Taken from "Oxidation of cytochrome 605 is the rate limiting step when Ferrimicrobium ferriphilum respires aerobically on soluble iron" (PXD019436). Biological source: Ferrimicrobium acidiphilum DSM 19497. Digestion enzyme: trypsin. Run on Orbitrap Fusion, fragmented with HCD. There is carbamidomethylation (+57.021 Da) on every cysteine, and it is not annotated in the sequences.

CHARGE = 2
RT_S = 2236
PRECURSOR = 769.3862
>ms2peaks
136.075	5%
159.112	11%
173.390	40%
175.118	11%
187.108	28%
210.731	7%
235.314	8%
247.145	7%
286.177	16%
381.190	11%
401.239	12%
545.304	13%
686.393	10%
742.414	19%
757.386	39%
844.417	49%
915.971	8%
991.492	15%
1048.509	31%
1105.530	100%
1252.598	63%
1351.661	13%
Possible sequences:
1. SVVFGGFSPDALADR (confidence 99%)
PTMs: none | Elemental formula: C69H104N18O22 | Intensity explained: 77% | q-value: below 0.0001 | Termini: one end was not made by the enzyme | Order not shown by the fragments: S1-V2, P9-D10, A11-D14
Identified fragments:
159.112,a2
175.118,y1
187.108,b2
247.145,int VF
286.177,b3
545.304,y5
757.386,y7
844.417,y8
991.492,y9
1048.509,y10
1105.530,y11
1252.598,y12
1351.661,y13